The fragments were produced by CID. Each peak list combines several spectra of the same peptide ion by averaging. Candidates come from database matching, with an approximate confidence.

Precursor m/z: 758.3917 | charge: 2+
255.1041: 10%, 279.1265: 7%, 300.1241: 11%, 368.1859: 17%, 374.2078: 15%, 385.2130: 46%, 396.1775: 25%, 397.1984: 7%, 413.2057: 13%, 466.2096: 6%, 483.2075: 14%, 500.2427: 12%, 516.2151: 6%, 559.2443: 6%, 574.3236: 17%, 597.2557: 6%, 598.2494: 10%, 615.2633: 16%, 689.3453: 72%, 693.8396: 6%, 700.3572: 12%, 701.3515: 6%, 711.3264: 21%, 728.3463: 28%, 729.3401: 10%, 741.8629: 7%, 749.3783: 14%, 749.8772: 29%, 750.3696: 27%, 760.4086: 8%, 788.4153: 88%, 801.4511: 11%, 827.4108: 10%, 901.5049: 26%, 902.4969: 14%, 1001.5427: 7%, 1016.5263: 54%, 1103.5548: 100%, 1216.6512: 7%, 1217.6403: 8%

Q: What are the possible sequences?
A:
1) GGANISDIVDSIQAR (high)

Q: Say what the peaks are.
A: 374.2078 (y3), 574.3236 (y5), 689.3453 (y6), 788.4153 (y7), 901.5049 (y8), 1016.5263 (y9), 1103.5548 (y10), 1216.6512 (y11), 701.3515 (y13 2+), 300.1241 (b4), 413.2057 (b5), 500.2427 (b6), 615.2633 (b7), 728.3463 (b8), 827.4108 (b9), 396.1775 (b5-NH3), 483.2075 (b6-NH3), 597.2557 (b7-H2O), 598.2494 (b7-NH3), 711.3264 (b8-NH3), 385.2130 (a5), 700.3572 (a8), 749.3783 (p-H2O 2+), 749.8772 (p-NH3 2+), 729.3401 (b8 M+1), 750.3696 (p-NH3 2+ M+1), 902.4969 (y8 M+1), 1217.6403 (y11 M+1)

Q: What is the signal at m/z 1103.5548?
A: The peak at m/z 1103.5548 is the ion y10, which here means the last 10 residues (SDIVDSIQAR), charge 1+.

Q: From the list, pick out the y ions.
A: y3, y5, y6, y7, y8, y9, y10, y11 and y13.